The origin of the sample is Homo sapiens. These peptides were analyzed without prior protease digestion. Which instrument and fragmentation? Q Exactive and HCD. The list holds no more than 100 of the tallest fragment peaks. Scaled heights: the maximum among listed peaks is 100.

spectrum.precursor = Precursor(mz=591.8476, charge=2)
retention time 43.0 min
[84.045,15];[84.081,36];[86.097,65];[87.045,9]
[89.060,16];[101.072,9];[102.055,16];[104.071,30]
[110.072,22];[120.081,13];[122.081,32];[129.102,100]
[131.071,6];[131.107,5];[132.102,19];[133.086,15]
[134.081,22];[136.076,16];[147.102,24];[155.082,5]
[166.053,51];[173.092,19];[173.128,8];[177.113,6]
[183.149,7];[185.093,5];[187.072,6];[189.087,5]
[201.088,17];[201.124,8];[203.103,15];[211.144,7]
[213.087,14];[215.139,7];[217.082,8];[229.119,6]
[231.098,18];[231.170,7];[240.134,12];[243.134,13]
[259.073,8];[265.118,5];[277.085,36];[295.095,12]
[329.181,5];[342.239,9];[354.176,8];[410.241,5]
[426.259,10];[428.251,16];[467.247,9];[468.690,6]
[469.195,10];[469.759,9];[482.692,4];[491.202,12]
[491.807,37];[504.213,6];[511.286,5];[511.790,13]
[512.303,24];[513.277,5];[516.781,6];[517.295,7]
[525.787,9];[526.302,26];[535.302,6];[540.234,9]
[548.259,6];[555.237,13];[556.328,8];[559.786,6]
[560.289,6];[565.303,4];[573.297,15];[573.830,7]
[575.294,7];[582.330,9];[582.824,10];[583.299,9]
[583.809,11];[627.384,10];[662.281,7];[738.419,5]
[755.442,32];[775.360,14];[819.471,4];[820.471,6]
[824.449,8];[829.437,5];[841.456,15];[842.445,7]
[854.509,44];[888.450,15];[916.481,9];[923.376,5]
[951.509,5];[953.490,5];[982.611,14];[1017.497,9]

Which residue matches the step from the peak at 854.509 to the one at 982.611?
Gap: 128.102 | Match: lysine (K) | Residue mass: 128.095

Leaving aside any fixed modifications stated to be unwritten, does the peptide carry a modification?
Modifications to report: none.

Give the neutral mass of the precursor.
Neutral mass = 2 × (m/z − 1.00728) = 1181.681 Da.

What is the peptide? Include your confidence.
AEKVQREPLL (0.99)

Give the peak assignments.
imm E-H2O at 84.05, imm K-NH3 at 84.08, imm L/I at 86.10, imm Q at 101.07, imm E at 102.06, y1 at 132.10, a2 at 173.09, b2 at 201.09, b3 at 329.18, y3 at 342.24, b4-H2O at 410.24, b4 at 428.25, b8^2+ at 469.76, y8^2+ at 491.81, internal VQRE at 513.28, b9-H2O^2+ at 517.30, b9^2+ at 526.30, y9^2+ at 556.33, y5 at 627.38, y6-NH3 at 738.42, y6 at 755.44, b7 at 841.46, y7 at 854.51, y8 at 982.61

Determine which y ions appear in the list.
y1, y3, y5, y6, y7, y8 and y9.

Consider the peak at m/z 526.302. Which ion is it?
m/z 526.302 represents b9^2+, namely the first 9 residues (AEKVQREPL), charge 2+.

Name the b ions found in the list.
b2, b3, b4, b7, b8 and b9.